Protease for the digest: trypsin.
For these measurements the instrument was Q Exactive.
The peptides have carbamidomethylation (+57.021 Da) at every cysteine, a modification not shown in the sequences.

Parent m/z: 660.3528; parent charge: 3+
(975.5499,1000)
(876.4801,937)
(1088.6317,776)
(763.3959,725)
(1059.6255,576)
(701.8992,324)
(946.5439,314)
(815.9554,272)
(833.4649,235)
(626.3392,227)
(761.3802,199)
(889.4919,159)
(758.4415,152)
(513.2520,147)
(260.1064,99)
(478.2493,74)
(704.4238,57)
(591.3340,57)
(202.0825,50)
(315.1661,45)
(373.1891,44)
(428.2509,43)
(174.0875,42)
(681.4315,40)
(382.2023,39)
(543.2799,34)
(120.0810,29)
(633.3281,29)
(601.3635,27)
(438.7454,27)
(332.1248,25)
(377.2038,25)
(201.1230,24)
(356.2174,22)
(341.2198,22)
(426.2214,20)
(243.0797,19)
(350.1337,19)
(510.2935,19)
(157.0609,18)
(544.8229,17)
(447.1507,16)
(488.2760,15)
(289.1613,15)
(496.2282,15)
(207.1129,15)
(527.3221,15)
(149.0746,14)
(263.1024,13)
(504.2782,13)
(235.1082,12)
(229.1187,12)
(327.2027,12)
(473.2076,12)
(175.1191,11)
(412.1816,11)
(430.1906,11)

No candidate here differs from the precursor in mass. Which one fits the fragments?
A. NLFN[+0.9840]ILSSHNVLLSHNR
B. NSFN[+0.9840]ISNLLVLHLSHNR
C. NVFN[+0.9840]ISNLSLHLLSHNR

The peptide is NSFN[+0.9840]ISNLLVLHLSHNR (B). Number of matched b and y ions: 6 for A, 19 for B and 7 for C.

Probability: 0.98
Ions assigned:
| m/z | ion |
|---|---|
| 120.0810 | F immonium |
| 174.0875 | a2 |
| 175.1191 | y1 |
| 201.1230 | int IS |
| 202.0825 | b2 |
| 207.1129 | int SF-CO |
| 229.1187 | int N[+0.9840]I |
| 235.1082 | int SF |
| 263.1024 | int FN[+0.9840] |
| 289.1613 | y2 |
| 315.1661 | int ISN |
| 332.1248 | b3-NH3 |
| 341.2198 | int NLL |
| 350.1337 | int SFN[+0.9840] |
| 382.2023 | y6++ |
| 426.2214 | y3 |
| 428.2509 | int ISNL |
| 430.1906 | int N[+0.9840]ISN |
| 438.7454 | y7++ |
| 447.1507 | b4-NH3 |
| 488.2760 | y8++ |
| 496.2282 | y4-NH3 |
| 513.2520 | y4 |
| 544.8229 | y9++ |
| 601.3635 | y10++ |
| 626.3392 | y5 |
| 701.8992 | y12++ |
| 758.4415 | y13++ |
| 763.3959 | y6 |
| 815.9554 | y14++ |
| 876.4801 | y7 |
| 889.4919 | y15++ |
| 975.5499 | y8 |
| 1088.6317 | y9 |